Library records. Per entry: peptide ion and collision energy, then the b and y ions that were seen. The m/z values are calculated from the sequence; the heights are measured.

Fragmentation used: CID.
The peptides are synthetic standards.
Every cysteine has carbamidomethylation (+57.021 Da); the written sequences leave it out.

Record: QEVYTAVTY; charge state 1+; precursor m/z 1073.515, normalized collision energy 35
791.39;100 [b7]
892.44;56 [b8]
692.33;38 [b6]
717.35;10 [y6]
621.29;9 [b5]
357.18;8 [b3]
520.24;6 [b4]
554.28;4 [y5]
816.41;3 [y7]
382.20;1 [y3]
453.23;1 [y4]
945.46;1 [y8]

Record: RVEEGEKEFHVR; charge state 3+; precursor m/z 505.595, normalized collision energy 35
687.36;100 [y5]
408.23;98 [y6^2+]
558.31;79 [y4]
700.33;76 [b6]
479.24;59 [b8^2+]
670.83;48 [b11^2+]
411.25;40 [y3]
621.30;36 [b10^2+]
514.26;35 [b4]
385.22;35 [b3]
565.78;32 [y9^2+]
175.12;19 [y1]
828.42;19 [b7]
571.28;19 [b5]
274.19;16 [y2]
344.18;15 [y5^2+]
552.77;13 [b9^2+]
679.84;10 [y11^2+]
815.45;8 [y6]
279.66;7 [y4^2+]
206.13;6 [y3^2+]
257.63;6 [b4^2+]
256.18;6 [b2]
957.46;3 [b8]
630.30;3 [y10^2+]
193.11;2 [b3^2+]
501.26;2 [y8^2+]
1104.53;1 [b9]
944.49;1 [y7]
1001.52;1 [y8]

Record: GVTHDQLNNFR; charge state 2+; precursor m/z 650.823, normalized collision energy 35
572.78;100 [y9^2+]
522.25;89 [y8^2+]
906.44;64 [y7]
791.42;40 [y6]
550.27;29 [y4]
510.23;21 [b5]
663.36;20 [y5]
563.77;18 [b10^2+]
1043.50;12 [y8]
751.37;10 [b7]
436.23;10 [y3]
638.29;8 [b6]
395.20;7 [b4]
322.19;7 [y2]
865.42;6 [b8]
1144.55;5 [y9]
1126.53;5 [b10]
979.46;5 [b9]
622.31;3 [y10^2+]
258.14;2 [b3]
396.21;1 [y6^2+]
332.18;1 [y5^2+]
376.19;1 [b7^2+]
490.23;1 [b9^2+]
433.21;1 [b8^2+]
319.65;1 [b6^2+]

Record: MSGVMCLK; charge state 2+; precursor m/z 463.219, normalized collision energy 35
707.36;100 [y6]
794.39;70 [y7]
551.27;57 [y4]
219.08;29 [b2]
375.17;21 [b4]
420.23;8 [y3]
650.34;8 [y5]
276.10;6 [b3]
276.14;6 [y4^2+]
779.32;5 [b7]
506.21;4 [b5]
397.70;3 [y7^2+]
147.11;2 [y1]
260.20;1 [y2]
666.24;1 [b6]
354.18;1 [y6^2+]
325.67;1 [y5^2+]

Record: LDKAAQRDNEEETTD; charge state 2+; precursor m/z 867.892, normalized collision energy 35
801.37;100 [b14^2+]
750.85;30 [b13^2+]
783.45;30 [b7]
837.31;20 [y7]
753.84;11 [y13^2+]
898.47;9 [b8]
723.27;9 [y6]
571.28;8 [b10^2+]
1399.64;7 [b12]
1270.60;6 [b11]
428.25;6 [b4]
811.35;5 [y14^2+]
1108.44;5 [y9]
1378.57;4 [y12]
1236.50;3 [y10]
952.34;3 [y8]
357.21;2 [b3]
627.35;2 [b6]
1307.53;2 [y11]
1141.56;2 [b10]
654.27;1 [y11^2+]
1621.69;1 [y14]

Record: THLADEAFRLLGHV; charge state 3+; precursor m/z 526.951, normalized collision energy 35
614.33;100 [y11^2+]
239.11;92 [b2]
662.85;73 [b12^2+]
352.20;46 [b3]
538.26;27 [b5]
538.33;27 [y5]
312.17;24 [y3]
578.81;21 [y10^2+]
577.80;20 [b10^2+]
731.38;20 [b13^2+]
667.30;10 [b6]
334.16;9 [b6^2+]
255.15;8 [y2]
841.50;8 [y7]
425.25;8 [y4]
694.44;7 [y6]
423.24;5 [b4]
739.40;5 [y13^2+]
912.54;4 [y8]
738.34;3 [b7]
421.26;2 [y7^2+]
1156.61;2 [y10]
1324.70;2 [b12]
213.13;2 [y4^2+]
1041.51;2 [b9]
1041.58;2 [y9]
443.21;1 [b8^2+]
347.72;1 [y6^2+]
1267.68;1 [b11]
885.41;1 [b8]
176.60;1 [b3^2+]
1154.60;1 [b10]
521.26;1 [b9^2+]
521.30;1 [y9^2+]
212.12;1 [b4^2+]
1227.65;1 [y11]
269.63;1 [b5^2+]
269.67;1 [y5^2+]
1340.73;1 [y12]

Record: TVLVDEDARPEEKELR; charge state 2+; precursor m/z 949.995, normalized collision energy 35
564.31;100 [y9^2+]
686.35;48 [y11^2+]
900.48;42 [y7]
1127.62;32 [y9]
1611.79;24 [b14]
1354.65;22 [b12]
1225.61;22 [b11]
999.51;21 [b9]
674.38;21 [y5]
545.34;21 [y4]
288.20;17 [y2]
1724.87;10 [b15]
1482.74;9 [b13]
677.83;8 [b12^2+]
621.83;7 [y10^2+]
772.37;7 [b7]
803.43;5 [y6]
849.94;5 [y14^2+]
743.86;4 [y12^2+]
657.35;4 [b6]
613.31;3 [b11^2+]
417.25;2 [y3]
528.30;2 [b5]
314.21;2 [b3]
793.39;2 [y13^2+]
806.40;2 [b14^2+]
843.41;2 [b8]
1371.69;2 [y11]
1056.58;2 [y8]
1242.64;1 [y10]
528.79;1 [y8^2+]
413.28;1 [b4]
899.47;1 [y15^2+]
1486.71;1 [y12]
500.26;1 [b9^2+]
1096.56;1 [b10]
741.88;1 [b13^2+]

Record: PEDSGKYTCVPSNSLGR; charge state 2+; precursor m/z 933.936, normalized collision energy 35
730.38;100 [y7]
1253.59;57 [y11]
1137.49;57 [b10]
1090.53;50 [y10]
763.38;28 [y14^2+]
989.48;21 [y9]
829.45;20 [y8]
820.89;17 [y15^2+]
614.28;16 [b6]
1038.42;9 [b9]
878.39;9 [b8]
777.34;8 [b7]
885.41;7 [y16^2+]
1438.71;5 [y13]
342.13;5 [b3]
1525.74;5 [y14]
1381.69;5 [y12]
691.35;4 [y12^2+]
719.86;4 [y13^2+]
818.37;4 [b15^2+]
429.16;3 [b4]
633.33;3 [y6]
546.30;2 [y5]
486.18;2 [b5]
432.26;2 [y4]
1234.54;2 [b11]
661.29;2 [b12^2+]
1522.65;2 [b14]
1435.62;2 [b13]
1635.73;1 [b15]
345.22;1 [y3]
1692.75;1 [b16]
1640.77;1 [y15]
1321.57;1 [b12]
519.71;1 [b9^2+]
617.77;1 [b11^2+]
495.25;1 [y9^2+]
415.23;1 [y8^2+]
569.25;1 [b10^2+]
718.31;1 [b13^2+]
439.70;1 [b8^2+]
627.30;1 [y11^2+]
846.88;1 [b16^2+]
1769.81;1 [y16]

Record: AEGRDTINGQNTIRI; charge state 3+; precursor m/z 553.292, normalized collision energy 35
616.38;100 [y5]
401.23;62 [y7^2+]
401.29;62 [y3]
743.37;61 [b7]
763.89;59 [b14^2+]
502.33;48 [y4]
458.25;46 [y8^2+]
521.75;45 [b10^2+]
744.44;40 [y6]
288.20;38 [y2]
372.72;36 [y6^2+]
629.29;33 [b12^2+]
729.39;31 [y13^2+]
578.77;29 [b11^2+]
801.46;28 [y7]
429.21;26 [b8^2+]
857.41;26 [b8]
915.50;25 [y8]
685.84;17 [b13^2+]
514.80;15 [y9^2+]
457.72;15 [b9^2+]
630.28;12 [b6]
529.24;9 [b5]
201.09;8 [b2]
201.15;8 [y3^2+]
914.43;7 [b9]
414.21;5 [b4]
1042.49;4 [b10]
308.69;4 [y5^2+]
565.32;3 [y10^2+]
700.88;3 [y12^2+]
793.92;2 [y14^2+]
265.12;1 [b5^2+]
315.65;1 [b6^2+]
251.67;1 [y4^2+]
622.83;1 [y11^2+]
258.11;1 [b3]
1257.58;1 [b12]
1028.58;1 [y9]
1156.53;1 [b11]
1244.66;1 [y11]

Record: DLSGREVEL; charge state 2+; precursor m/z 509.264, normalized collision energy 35
443.72;100 [b8^2+]
789.41;89 [y7]
757.38;84 [b7]
886.43;73 [b8]
229.12;30 [b2]
395.21;24 [y7^2+]
261.14;20 [y2]
702.38;17 [y6]
658.32;13 [b6]
316.15;9 [b3]
379.20;5 [b7^2+]
529.27;4 [b5]
489.26;3 [y4]
360.21;3 [y3]
265.14;2 [b5^2+]
645.36;2 [y5]
373.17;1 [b4]
329.66;1 [b6^2+]
902.49;1 [y8]
323.18;1 [y5^2+]

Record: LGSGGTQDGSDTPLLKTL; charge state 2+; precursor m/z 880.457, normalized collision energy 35
1159.62;100 [y11]
684.47;94 [y6]
1044.59;82 [y10]
716.32;63 [b8]
785.51;58 [y7]
1399.67;50 [b15]
814.91;45 [b17^2+]
975.40;44 [b11]
795.40;36 [y16^2+]
1076.45;34 [b12]
1287.68;28 [y12]
361.24;27 [y3]
1286.59;25 [b14]
601.29;17 [b7]
474.33;17 [y4]
823.92;14 [y17^2+]
987.57;12 [y9]
751.89;11 [y15^2+]
764.39;10 [b16^2+]
587.41;10 [y5]
773.34;9 [b9]
723.38;9 [y14^2+]
644.34;9 [y12^2+]
900.54;8 [y8]
1388.73;7 [y13]
1527.76;6 [b16]
860.37;5 [b10]
473.24;4 [b6]
1445.75;4 [y14]
372.19;2 [b5]
1173.50;2 [b13]
1502.77;2 [y15]
580.31;1 [y11^2+]
315.17;1 [b4]
494.29;1 [y9^2+]
258.14;1 [b3]

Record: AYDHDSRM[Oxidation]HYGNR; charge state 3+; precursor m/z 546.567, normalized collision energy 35
518.74;100 [y8^2+]
702.30;69 [y11^2+]
644.78;36 [y10^2+]
602.22;34 [b5]
576.25;27 [y9^2+]
509.25;19 [y4]
475.22;14 [y7^2+]
646.76;13 [b10^2+]
565.23;13 [b9^2+]
346.18;10 [y3]
496.70;9 [b8^2+]
235.11;8 [b2]
732.29;7 [b12^2+]
783.83;7 [y12^2+]
350.13;5 [b3]
397.17;3 [y6^2+]
423.18;3 [b7^2+]
244.10;3 [b4^2+]
255.13;2 [y4^2+]
689.25;2 [b6]
793.34;2 [y6]
345.13;2 [b6^2+]
175.12;1 [y1]
675.27;1 [b11^2+]
845.35;1 [b7]

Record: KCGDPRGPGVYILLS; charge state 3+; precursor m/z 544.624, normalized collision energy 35
763.91;100 [b14^2+]
764.46;100 [y7]
707.37;73 [b13^2+]
707.43;73 [y6]
461.18;58 [b4]
586.35;18 [y11^2+]
650.83;13 [b12^2+]
608.37;7 [y5]
219.13;7 [y2]
512.75;5 [b10^2+]
918.53;4 [y9]
594.28;4 [b11^2+]
752.38;4 [y14^2+]
434.71;4 [b8^2+]
332.22;2 [y3]
463.22;2 [b9^2+]
445.30;2 [y4]
289.13;2 [b2]
714.34;1 [b6]
861.51;1 [y8]
537.82;1 [y10^2+]
672.37;1 [y13^2+]
386.18;1 [b7^2+]
771.36;1 [b7]
558.23;1 [b5]
868.41;1 [b8]
231.09;1 [b4^2+]
346.15;1 [b3]
1024.50;1 [b10]
925.43;1 [b9]
1171.68;1 [y11]
1074.63;1 [y10]
1286.71;1 [y12]
1343.73;1 [y13]